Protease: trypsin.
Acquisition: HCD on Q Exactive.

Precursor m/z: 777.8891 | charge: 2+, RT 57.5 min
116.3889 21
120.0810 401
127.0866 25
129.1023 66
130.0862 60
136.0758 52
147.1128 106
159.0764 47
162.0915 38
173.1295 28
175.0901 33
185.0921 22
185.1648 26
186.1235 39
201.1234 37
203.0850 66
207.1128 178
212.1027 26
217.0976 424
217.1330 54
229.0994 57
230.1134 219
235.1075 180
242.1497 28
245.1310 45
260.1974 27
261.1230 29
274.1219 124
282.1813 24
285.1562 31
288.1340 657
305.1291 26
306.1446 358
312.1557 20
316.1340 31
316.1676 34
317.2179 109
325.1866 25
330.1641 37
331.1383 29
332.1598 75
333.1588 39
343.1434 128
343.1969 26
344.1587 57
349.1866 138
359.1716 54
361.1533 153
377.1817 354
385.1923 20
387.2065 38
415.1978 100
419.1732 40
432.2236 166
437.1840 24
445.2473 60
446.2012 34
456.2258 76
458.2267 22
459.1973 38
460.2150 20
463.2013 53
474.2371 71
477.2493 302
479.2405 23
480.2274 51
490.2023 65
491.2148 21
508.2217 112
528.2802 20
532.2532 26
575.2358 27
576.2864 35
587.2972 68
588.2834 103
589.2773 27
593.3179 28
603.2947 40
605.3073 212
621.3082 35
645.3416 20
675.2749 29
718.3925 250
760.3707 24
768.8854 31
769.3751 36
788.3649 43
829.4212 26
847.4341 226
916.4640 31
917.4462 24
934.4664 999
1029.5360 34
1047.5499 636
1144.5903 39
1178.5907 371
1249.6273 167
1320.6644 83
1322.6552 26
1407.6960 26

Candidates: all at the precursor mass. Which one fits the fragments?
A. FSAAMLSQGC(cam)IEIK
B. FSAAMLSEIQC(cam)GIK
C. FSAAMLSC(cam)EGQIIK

(B)
How many b and y ions match? 14 for A, 18 for B and 14 for C.

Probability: 0.99
Fragment ions:
120.0810 immonium F
129.1023 y1-H2O
130.0862 y1-NH3
147.1128 y1
159.0764 internal SA
173.1295 internal LS-CO
175.0901 internal AM-CO
201.1234 internal LS
203.0850 internal AM
207.1128 a2
212.1027 internal SAA-H2O
217.0976 b2-H2O
230.1134 internal SAA
235.1075 b2
242.1497 internal IQ
245.1310 internal ML
260.1974 y2
274.1219 internal AAM
288.1340 b3-H2O
306.1446 b3
312.1557 internal LSE-H2O
316.1676 internal AML
317.2179 y3
330.1641 internal LSE
349.1866 a4
359.1716 b4-H2O
361.1533 internal SAAM
377.1817 b4
387.2065 internal AAML
458.2267 internal SEIQ
477.2493 y4
480.2274 a5
508.2217 b5
588.2834 y5-NH3
603.2947 b6-H2O
605.3073 y5
621.3082 b6
718.3925 y6
768.8854 p-H2O^2+
769.3751 p-NH3^2+
829.4212 y7-H2O
847.4341 y7
916.4640 y8-H2O
917.4462 y8-NH3
934.4664 y8
1029.5360 y9-H2O
1047.5499 y9
1178.5907 y10
1249.6273 y11
1320.6644 y12
1407.6960 y13